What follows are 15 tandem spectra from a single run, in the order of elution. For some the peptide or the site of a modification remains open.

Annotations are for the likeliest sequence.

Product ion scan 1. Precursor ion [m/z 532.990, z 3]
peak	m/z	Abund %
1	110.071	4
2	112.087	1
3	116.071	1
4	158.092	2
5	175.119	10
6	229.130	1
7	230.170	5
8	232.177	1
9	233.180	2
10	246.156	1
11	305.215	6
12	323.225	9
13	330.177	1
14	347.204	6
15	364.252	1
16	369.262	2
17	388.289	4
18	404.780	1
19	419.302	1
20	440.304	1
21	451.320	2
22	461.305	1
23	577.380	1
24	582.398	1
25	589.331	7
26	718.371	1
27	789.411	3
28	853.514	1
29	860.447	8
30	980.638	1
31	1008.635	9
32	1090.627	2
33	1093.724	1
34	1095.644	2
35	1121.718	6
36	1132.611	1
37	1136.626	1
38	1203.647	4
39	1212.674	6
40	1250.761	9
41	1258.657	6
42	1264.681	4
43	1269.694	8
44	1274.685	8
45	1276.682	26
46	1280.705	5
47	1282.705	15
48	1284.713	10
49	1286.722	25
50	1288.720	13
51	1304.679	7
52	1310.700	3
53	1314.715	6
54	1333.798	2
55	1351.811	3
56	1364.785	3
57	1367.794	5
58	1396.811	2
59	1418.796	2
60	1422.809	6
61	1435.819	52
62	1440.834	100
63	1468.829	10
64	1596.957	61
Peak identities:
- y1+ +R, 175.119
- y2+ +A, 246.156
- y3+ +T, 347.204
- y5+ +LE, 589.331
- y6+ +E, 718.371
- y7+ +A, 789.411
- y8+ +A, 860.447
- b1++ +(tmtpro)-K(tmtpro), 369.262
- b2++ +A, 404.780
- b3++ +A, 440.304
- b4+ +E, 1008.635
- b5+ +L, 1121.718
- b6+ +E, 1250.761
- b7+ +T, 1351.811
- y1-NH3+, 158.092
- y2-NH3+, 229.130
- y3-NH3+, 330.177
- b7-H2O+, 1333.798
- a4+, 980.638
- a5+, 1093.724
- prec+, 1596.957
- immonium R-NH3, 112.087
- intact tag, 305.215
Putative peptide: (tmtpro)-K(tmtpro)AAELETAR
Assignment confidence: probable

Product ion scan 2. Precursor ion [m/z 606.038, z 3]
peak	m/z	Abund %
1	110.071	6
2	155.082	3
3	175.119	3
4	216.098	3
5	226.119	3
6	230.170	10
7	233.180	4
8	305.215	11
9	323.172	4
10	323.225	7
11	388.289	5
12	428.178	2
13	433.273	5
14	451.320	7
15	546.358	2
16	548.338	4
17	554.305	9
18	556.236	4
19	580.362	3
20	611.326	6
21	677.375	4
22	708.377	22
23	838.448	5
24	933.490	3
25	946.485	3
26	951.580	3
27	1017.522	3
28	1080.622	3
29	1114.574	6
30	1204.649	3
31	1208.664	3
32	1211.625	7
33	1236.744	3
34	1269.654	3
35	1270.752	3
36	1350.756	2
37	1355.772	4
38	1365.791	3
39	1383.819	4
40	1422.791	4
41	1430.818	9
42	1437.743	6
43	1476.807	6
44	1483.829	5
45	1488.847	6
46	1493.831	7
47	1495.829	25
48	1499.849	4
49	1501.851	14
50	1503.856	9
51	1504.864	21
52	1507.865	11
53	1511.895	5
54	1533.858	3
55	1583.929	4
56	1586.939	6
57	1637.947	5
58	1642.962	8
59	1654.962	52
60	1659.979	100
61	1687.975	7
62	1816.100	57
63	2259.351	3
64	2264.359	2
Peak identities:
- y1+ +K(tmtpro), 451.320
- y2+ +E, 580.362
- y5+ +EEK(tmtpro), 1270.752
- b1+ +(tmtpro)-Q, 433.273
- b2+ +L, 546.358
- b5+ +EEK(tmtpro), 1236.744
- b6+ +E, 1365.791
- prec+, 1816.100
- intact tag, 305.215
Putative peptide: (tmtpro)-QLEEK(tmtpro)EK(tmtpro)
Assignment confidence: outside chance
Lower-ranked matches: (tmtpro)-QLK(tmtpro)EEEK(tmtpro) [outside chance]

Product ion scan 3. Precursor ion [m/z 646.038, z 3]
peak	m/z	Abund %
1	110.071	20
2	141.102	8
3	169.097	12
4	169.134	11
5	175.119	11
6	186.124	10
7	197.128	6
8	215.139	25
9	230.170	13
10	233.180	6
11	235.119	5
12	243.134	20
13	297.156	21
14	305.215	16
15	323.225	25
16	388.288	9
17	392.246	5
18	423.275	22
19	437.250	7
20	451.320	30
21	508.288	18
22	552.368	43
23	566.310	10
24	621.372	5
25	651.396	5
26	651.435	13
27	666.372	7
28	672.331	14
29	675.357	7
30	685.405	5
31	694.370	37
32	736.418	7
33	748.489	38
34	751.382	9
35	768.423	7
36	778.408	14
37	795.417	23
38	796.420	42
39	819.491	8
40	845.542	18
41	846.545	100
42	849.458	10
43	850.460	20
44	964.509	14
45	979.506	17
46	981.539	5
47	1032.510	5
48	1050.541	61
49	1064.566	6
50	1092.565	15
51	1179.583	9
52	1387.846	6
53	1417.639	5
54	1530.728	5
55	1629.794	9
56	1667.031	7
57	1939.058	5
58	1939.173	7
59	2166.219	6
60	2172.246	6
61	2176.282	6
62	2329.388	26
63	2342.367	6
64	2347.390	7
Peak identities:
- y1+ +K(tmtpro), 451.320
- y2+ +T, 552.368
- y3+ +V, 651.435
- y4+ +P, 748.489
- y5+ +P, 845.542
- y5++, 423.275
- b1+ +(tmtpro)-S, 392.246
- b3+ +SS, 566.310
- b4+ +Q, 694.370
- b5+ +T, 795.417
- a4+, 666.372
- int PAQ, 297.156
- intact tag, 305.215
Putative peptide: (tmtpro)-SSSQTPAQPPVTK(tmtpro)
Assignment confidence: secure

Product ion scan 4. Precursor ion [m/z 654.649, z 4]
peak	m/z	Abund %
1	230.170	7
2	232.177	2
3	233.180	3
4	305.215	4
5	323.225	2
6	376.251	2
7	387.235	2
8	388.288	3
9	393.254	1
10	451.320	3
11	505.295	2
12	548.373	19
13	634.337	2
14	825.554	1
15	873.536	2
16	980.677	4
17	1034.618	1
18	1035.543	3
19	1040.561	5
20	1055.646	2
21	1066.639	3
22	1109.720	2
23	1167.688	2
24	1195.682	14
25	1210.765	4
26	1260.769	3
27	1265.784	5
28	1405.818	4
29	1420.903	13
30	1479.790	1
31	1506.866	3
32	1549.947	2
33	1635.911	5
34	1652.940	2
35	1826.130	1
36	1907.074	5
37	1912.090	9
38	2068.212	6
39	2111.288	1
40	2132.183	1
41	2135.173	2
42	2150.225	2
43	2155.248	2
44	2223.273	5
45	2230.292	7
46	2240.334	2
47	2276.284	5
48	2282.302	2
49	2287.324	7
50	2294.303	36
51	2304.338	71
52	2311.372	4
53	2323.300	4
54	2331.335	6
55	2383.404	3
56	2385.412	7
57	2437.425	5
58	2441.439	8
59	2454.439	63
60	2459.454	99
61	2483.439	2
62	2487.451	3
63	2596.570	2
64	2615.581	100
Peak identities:
- y1+ +K(tmtpro), 451.320
- y2+ +P, 548.373
- y3+ +K(tmtpro), 980.677
- y4+ +E, 1109.720
- y5+ +T, 1210.765
- y7+ +PL, 1420.903
- y8+ +E, 1549.947
- y10+ +EK(tmtpro), 2111.288
- y11+ +E, 2240.334
- b1+ +(tmtpro)-A, 376.251
- b2+ +E, 505.295
- b3+ +E, 634.337
- b4+ +K(tmtpro), 1066.639
- b5+ +E, 1195.682
- b7+ +PL, 1405.818
- b8+ +T, 1506.866
- b9+ +E, 1635.911
- b10+ +K(tmtpro), 2068.212
- b10++, 1034.618
- a5+, 1167.688
- prec+, 2615.581
- intact tag, 305.215
Putative peptide: (tmtpro)-AEEK(tmtpro)EPLTEK(tmtpro)PK(tmtpro)
Assignment confidence: secure

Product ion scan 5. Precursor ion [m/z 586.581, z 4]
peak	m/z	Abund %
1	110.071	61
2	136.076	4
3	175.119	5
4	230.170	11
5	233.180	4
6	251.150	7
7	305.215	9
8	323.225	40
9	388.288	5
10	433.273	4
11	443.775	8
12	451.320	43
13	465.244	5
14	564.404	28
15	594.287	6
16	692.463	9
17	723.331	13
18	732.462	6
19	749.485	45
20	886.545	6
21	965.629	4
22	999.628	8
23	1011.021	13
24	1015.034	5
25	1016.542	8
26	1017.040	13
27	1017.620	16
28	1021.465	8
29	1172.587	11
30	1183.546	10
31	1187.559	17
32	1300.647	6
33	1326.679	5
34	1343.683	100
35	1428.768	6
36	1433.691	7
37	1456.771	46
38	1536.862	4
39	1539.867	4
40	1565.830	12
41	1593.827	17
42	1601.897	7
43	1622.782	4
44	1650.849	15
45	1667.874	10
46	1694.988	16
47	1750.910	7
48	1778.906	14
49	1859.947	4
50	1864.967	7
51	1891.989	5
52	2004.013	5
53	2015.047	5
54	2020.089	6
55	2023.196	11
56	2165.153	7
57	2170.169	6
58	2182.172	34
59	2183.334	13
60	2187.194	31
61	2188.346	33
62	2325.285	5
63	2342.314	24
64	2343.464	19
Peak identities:
- y1+ +K(tmtpro), 451.320
- y2+ +L, 564.404
- b8+, 1593.827
- y4-H2O+, 732.462
- immonium Y, 136.076
- intact tag, 305.215
Putative peptide: (tmtpro)-K(tmtpro)QYDTYGEEGLK(tmtpro)
Assignment confidence: probable

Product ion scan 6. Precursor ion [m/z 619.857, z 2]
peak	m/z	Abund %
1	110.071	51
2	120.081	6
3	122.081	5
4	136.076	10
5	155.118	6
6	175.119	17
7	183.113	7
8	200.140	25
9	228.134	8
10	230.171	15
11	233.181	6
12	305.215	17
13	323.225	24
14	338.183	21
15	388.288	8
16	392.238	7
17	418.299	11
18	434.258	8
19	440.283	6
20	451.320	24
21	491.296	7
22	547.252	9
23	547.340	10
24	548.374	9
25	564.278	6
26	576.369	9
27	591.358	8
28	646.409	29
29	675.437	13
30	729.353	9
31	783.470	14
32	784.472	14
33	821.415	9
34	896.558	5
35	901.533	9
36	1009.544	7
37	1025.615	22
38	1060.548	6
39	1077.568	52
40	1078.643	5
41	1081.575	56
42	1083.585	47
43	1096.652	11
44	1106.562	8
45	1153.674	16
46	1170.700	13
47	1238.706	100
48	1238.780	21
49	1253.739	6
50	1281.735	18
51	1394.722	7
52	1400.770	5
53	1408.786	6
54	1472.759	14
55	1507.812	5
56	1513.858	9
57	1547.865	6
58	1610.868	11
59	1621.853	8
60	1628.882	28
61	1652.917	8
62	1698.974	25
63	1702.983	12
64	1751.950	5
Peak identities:
- y1+ +R, 175.119
- y2+ +Y, 338.183
- y4+ +PE, 564.278
- y7+ +ASV, 821.415
- b1+ +(tmtpro)-L, 418.299
- b3+ +AS, 576.369
- b4+ +V, 675.437
- b6+ +PE, 901.533
- y4-NH3+, 547.252
- a3+, 548.374
- prec+, 1238.706
- immonium Y, 136.076
- intact tag, 305.215
Putative peptide: (tmtpro)-LASVPEYR
Assignment confidence: probable

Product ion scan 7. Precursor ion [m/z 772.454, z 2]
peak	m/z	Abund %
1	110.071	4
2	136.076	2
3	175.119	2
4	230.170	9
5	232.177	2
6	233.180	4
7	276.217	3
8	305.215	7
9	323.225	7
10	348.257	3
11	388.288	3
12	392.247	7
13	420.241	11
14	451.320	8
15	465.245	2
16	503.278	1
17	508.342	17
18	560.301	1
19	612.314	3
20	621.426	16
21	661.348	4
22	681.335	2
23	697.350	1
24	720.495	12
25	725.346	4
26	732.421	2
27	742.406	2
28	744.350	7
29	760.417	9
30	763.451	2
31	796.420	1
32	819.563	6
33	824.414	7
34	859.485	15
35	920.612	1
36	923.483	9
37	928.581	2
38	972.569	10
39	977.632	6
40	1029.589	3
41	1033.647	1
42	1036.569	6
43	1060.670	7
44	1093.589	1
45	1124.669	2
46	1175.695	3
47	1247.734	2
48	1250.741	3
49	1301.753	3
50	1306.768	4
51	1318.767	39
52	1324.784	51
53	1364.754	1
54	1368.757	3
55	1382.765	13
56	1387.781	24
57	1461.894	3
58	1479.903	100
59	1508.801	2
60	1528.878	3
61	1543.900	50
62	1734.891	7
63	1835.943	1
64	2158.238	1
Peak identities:
- y1+ +K(tmtpro), 451.320
- y2+ +G, 508.342
- y3+ +L, 621.426
- y4+ +V, 720.495
- y5+ +V, 819.563
- y6+ +T, 920.612
- y7+ +G, 977.632
- y8+ +M(ox), 1124.669
- b1+ +(tmtpro)-D, 420.241
- b4+ +M(ox)GT, 725.346
- b5+ +V, 824.414
- b6+ +V, 923.483
- b7+ +L, 1036.569
- b8+ +G, 1093.589
- y8-CH4SO+, 1060.670
- b2-CH4SO+, 503.278
- b3-CH4SO+, 560.301
- b4-CH4SO+, 661.348
- b5-CH4SO+, 760.417
- b6-CH4SO+, 859.485
- b7-CH4SO+, 972.569
- b8-CH4SO+, 1029.589
- a1+, 392.247
- a4+, 697.350
- a5+, 796.420
- prec-H2O++, 763.451
- prec+, 1543.900
- intact tag, 305.215
Putative peptide: (tmtpro)-DM(ox)GTVVLGK(tmtpro)
Assignment confidence: secure

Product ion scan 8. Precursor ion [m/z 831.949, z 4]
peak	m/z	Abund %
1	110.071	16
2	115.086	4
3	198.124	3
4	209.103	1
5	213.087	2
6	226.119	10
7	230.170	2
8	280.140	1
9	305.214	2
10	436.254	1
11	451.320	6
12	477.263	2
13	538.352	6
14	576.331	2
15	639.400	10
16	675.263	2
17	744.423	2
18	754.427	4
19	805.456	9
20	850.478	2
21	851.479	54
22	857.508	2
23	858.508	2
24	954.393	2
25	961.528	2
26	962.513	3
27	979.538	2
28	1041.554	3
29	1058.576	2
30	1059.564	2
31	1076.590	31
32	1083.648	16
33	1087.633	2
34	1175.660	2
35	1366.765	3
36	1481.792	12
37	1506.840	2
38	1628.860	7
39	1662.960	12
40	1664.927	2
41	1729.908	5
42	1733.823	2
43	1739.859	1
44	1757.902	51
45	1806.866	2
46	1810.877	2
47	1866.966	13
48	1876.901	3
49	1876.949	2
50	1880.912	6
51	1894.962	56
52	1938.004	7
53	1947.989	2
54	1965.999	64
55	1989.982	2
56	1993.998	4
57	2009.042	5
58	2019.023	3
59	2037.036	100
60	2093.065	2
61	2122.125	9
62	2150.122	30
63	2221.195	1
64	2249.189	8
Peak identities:
- y1+ +K(tmtpro), 451.320
- y2+ +S, 538.352
- y3+ +T, 639.400
- y4+ +D, 754.427
- y5+ +P, 851.479
- y6+ +Q, 979.538
- y7+ +P, 1076.590
- y8+ +V, 1175.660
- b1+ +(tmtpro)-M, 436.254
- b4+ +QSK(tmtpro), 1083.648
- b7+ +PGE, 1366.765
- b8+ +D, 1481.792
- b9+ +F, 1628.860
- b10+ +E, 1757.902
- b11+ +H, 1894.962
- b12+ +A, 1965.999
- b13+ +A, 2037.036
- b14+ +L, 2150.122
- b15+ +V, 2249.189
- y6-H2O+, 961.528
- y6-NH3+, 962.513
- y7-H2O+, 1058.576
- y7-NH3+, 1059.564
- b11-H2O+, 1876.949
- b12-H2O+, 1947.989
- b13-H2O+, 2019.023
- a10+, 1729.908
- a11+, 1866.966
- a12+, 1938.004
- a13+, 2009.042
- a14+, 2122.125
- a15+, 2221.195
- int PQ-CO, 198.124
- int HA, 209.103
- int PD, 213.087
- int PQ, 226.119
- int HAA, 280.140
- int PGEDFE, 675.263
- immonium H, 110.071
- intact tag, 305.214
Putative peptide: (tmtpro)-MQSK(tmtpro)PGEDFEHAALVPQPDTSK(tmtpro)
Assignment confidence: secure

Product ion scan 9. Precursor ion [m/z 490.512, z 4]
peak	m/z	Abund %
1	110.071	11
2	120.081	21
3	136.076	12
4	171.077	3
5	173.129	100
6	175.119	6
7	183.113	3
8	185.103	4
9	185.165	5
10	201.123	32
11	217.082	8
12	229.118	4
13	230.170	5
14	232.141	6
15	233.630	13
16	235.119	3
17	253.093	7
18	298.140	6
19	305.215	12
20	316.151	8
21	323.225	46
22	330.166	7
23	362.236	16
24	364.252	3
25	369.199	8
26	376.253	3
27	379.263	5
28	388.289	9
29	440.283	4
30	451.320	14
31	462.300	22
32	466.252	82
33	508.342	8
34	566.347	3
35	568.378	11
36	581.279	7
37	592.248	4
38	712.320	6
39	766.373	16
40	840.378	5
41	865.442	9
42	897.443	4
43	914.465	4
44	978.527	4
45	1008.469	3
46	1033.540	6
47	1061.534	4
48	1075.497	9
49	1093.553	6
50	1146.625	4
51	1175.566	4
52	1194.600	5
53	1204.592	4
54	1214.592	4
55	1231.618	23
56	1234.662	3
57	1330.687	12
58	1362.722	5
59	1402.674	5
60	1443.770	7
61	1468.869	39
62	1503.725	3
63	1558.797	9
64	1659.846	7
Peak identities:
- y1+ +R, 175.119
- y2+ +G, 232.141
- y3+ +H, 369.199
- y3++, 185.103
- y4+ +P, 466.252
- y4++, 233.630
- y5+ +D, 581.279
- y6+ +M, 712.320
- y7+ +Q, 840.378
- y9-H2O+, 1008.469
- a1+, 364.252
- int VTD-H2O, 298.140
- int VTD, 316.151
- int TDL, 330.166
- immonium H, 110.071
- intact tag, 305.215
Putative peptide: (tmtpro)-SIVTDLVSQMDPHGR
Assignment confidence: secure

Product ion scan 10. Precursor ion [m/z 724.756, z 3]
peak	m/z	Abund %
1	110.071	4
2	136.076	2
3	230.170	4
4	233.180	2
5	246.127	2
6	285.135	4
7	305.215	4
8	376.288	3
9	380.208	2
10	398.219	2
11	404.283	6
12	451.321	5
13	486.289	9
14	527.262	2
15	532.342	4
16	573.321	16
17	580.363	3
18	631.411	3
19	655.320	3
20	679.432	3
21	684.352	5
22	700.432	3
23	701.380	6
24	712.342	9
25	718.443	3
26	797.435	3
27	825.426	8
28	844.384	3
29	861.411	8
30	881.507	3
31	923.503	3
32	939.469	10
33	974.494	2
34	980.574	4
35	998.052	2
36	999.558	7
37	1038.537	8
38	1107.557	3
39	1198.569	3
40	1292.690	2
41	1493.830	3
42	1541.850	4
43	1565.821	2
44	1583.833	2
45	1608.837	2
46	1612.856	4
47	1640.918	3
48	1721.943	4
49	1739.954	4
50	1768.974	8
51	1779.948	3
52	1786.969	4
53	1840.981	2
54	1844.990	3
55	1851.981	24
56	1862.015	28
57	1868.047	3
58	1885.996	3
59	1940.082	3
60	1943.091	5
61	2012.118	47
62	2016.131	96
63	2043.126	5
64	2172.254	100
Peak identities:
- y1+ +K(tmtpro), 451.321
- y2+ +E, 580.363
- y3+ +V, 679.432
- y5+ +DE, 923.503
- y10+, 1541.850
- y11+ +V, 1640.918
- y12+ +Q, 1768.974
- b1+ +(tmtpro)-V, 404.283
- b2+ +Q, 532.342
- b3+ +V, 631.411
- b4+ +S, 718.443
- b5+ +Y, 881.507
- b6+ +V, 980.574
- b10+, 1493.830
- b12+ +VE, 1721.943
- b4-H2O+, 700.432
- a1+, 376.288
- prec+, 2172.254
- immonium Y, 136.076
- intact tag, 305.215
Putative peptide: (tmtpro)-VQVSYVIRDEVEK(tmtpro)
Assignment confidence: probable

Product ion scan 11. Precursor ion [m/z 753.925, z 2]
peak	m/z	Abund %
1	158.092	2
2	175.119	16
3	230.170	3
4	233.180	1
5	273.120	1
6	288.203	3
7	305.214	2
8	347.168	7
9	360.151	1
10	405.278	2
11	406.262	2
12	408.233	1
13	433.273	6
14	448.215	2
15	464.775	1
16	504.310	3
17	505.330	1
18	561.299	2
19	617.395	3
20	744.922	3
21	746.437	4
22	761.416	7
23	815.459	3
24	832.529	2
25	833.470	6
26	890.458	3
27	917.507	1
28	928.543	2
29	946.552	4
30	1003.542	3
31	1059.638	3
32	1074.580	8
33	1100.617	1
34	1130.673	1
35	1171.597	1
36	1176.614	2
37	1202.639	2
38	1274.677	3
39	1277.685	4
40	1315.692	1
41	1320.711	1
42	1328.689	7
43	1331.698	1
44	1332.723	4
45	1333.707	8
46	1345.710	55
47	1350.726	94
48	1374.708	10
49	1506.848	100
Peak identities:
- y1+ +R, 175.119
- y4+ +ASD, 448.215
- y5+ +L, 561.299
- y7+ +SI, 761.416
- y8+ +E, 890.458
- y9+ +L, 1003.542
- y10+ +A, 1074.580
- b1+ +(tmtpro)-Q, 433.273
- b2+ +A, 504.310
- b3+ +L, 617.395
- b4+ +E, 746.437
- b5+ +S, 833.470
- b6+ +I, 946.552
- b7+ +L, 1059.638
- b8+ +A, 1130.673
- b10+ +SD, 1332.723
- y1-NH3+, 158.092
- y2-NH3+, 273.120
- y3-NH3+, 360.151
- b5-H2O+, 815.459
- b6-H2O+, 928.543
- a1+, 405.278
- prec-H2O++, 744.922
- prec+, 1506.848
- intact tag, 305.214
Putative peptide: (tmtpro)-QALESILASDR
Assignment confidence: secure

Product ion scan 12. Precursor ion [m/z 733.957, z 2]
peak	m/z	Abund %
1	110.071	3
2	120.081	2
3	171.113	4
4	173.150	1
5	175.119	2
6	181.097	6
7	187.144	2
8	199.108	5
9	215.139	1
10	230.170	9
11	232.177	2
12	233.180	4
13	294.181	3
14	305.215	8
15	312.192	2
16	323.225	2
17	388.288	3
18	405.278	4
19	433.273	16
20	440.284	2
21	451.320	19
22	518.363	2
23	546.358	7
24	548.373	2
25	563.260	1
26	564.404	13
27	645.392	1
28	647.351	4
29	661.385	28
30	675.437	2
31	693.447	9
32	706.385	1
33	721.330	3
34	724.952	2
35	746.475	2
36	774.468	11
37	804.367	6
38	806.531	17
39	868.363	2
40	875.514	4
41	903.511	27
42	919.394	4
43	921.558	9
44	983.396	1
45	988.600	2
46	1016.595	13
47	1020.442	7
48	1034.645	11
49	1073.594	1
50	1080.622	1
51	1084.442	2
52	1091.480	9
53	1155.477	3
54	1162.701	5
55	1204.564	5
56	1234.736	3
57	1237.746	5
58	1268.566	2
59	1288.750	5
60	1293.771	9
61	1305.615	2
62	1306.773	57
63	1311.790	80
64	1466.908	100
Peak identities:
- y1+ +K(tmtpro), 451.320
- y2+ +L, 564.404
- y3+ +E, 693.447
- y4+ +I, 806.531
- y5+ +D, 921.558
- y6+ +L, 1034.645
- b1+ +(tmtpro)-Q, 433.273
- b2+ +L, 546.358
- b3+ +D, 661.385
- b4+ +I, 774.468
- b5+ +E, 903.511
- b6+ +L, 1016.595
- y3-H2O+, 675.437
- a1+, 405.278
- a2+, 518.363
- a4+, 746.475
- a5+, 875.514
- a6+, 988.600
- prec-H2O++, 724.952
- prec+, 1466.908
- intact tag, 305.215
Putative peptide: (tmtpro)-QLDIELK(tmtpro)
Assignment confidence: uncertain
Lower-ranked matches: (tmtpro)-QLDLELK(tmtpro) [uncertain]

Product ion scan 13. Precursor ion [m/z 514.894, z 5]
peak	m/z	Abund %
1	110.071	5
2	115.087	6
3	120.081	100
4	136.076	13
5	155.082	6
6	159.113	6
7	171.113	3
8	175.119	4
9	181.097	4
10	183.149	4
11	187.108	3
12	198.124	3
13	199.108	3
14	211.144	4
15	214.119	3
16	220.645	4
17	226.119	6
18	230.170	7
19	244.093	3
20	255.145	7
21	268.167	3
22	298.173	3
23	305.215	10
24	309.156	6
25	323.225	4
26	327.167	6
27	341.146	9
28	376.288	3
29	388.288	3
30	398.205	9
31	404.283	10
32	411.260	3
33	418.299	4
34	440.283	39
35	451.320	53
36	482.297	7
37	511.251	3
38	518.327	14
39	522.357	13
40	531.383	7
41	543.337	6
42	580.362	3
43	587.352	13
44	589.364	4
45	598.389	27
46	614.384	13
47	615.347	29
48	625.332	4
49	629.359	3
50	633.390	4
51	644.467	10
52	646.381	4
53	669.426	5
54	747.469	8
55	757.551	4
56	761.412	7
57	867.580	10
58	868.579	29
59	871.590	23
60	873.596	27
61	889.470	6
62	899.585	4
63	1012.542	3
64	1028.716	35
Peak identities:
- y1+ +K(tmtpro), 451.320
- y2+ +A, 522.357
- y4+ +PQ, 747.469
- b1+ +(tmtpro)-V, 404.283
- b2+ +N, 518.327
- b3+ +A, 589.364
- b4+ +G, 646.381
- b5+ +D, 761.412
- b6+ +Q, 889.470
- y3-NH3+, 633.390
- b4-NH3+, 629.359
- a1+, 376.288
- intact tag, 305.215
Putative peptide: (tmtpro)-VNAGDQPGADLGPLITPQAK(tmtpro)
Assignment confidence: probable

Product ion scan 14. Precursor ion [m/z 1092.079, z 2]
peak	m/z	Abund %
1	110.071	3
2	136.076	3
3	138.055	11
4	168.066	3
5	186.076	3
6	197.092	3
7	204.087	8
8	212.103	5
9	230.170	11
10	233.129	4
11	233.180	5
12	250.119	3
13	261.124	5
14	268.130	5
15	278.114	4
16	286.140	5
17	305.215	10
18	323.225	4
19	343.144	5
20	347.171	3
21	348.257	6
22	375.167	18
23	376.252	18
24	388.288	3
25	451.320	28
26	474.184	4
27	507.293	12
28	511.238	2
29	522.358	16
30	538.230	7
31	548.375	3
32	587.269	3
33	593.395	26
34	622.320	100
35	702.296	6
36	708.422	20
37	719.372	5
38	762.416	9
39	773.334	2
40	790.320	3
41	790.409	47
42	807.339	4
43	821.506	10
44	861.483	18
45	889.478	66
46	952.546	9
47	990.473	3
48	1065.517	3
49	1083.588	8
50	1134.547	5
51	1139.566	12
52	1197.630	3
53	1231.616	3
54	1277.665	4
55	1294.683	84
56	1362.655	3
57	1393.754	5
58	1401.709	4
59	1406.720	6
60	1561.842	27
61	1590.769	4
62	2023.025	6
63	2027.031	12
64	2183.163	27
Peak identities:
- y1+ +K(tmtpro), 451.320
- y2+ +A, 522.358
- y3+ +A, 593.395
- y4+ +D, 708.422
- y5+ +I, 821.506
- y6+ +M, 952.546
- y7+ +M, 1083.588
- y8+ +N, 1197.630
- y9+ +P, 1294.683
- y10+ +V, 1393.754
- y12+ +PA, 1561.842
- b1+ +(tmtpro)-A, 376.252
- b2+ +M, 507.293
- b3+ +D, 622.320
- b4+ +P, 719.372
- b5+ +A, 790.409
- b6+ +V, 889.478
- b9+ +PNM, 1231.616
- b10+ +M, 1362.655
- b12+ +ID, 1590.769
- y9-NH3+, 1277.665
- a1+, 348.257
- a5+, 762.416
- a6+, 861.483
- prec+, 2183.163
- int PN, 212.103
- int PNM, 343.144
- int PNMM, 474.184
- int PNMMI, 587.269
- int PNMMID, 702.296
- intact tag, 305.215
Putative peptide: (tmtpro)-AMDPAVPNMMIDAAK(tmtpro)
Assignment confidence: secure

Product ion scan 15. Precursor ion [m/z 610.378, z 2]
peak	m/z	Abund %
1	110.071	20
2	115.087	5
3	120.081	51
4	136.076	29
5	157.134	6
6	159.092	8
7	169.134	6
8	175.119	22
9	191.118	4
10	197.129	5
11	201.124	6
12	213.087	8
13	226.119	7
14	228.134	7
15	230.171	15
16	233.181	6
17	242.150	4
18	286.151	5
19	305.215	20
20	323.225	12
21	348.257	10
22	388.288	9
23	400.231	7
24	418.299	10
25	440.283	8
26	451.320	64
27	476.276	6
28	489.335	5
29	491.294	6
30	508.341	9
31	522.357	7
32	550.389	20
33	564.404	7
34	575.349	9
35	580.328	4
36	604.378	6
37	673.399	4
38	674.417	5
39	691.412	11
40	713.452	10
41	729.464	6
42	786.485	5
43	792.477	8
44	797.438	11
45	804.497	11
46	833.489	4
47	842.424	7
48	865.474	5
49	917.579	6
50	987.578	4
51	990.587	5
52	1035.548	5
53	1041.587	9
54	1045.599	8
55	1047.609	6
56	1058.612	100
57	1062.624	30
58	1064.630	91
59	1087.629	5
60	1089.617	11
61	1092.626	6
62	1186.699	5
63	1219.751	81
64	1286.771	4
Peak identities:
- y1+ +R, 175.119
- y6+, 729.464
- b1+ +(tmtpro)-W, 491.294
- b2+ +L, 604.378
- b3+ +S, 691.412
- b4+ +L, 804.497
- b5+ +L, 917.579
- y2-NH3+, 286.151
- b3-H2O+, 673.399
- b4-H2O+, 786.485
- prec+, 1219.751
- immonium W, 159.092
- intact tag, 305.215
Putative peptide: (tmtpro)-WLSLLQR
Assignment confidence: probable

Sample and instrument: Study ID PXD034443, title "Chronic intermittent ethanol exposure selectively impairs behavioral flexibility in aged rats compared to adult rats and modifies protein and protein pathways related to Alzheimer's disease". The sample was sourced from Rattus norvegicus. Sample details: material: hippocampus; time: young adult (8 weeks old at start); tmt mix: ethanol gavage and water gavage rats; fraction: 3. The protease here was trypsin. Instrument used: Q Exactive HF.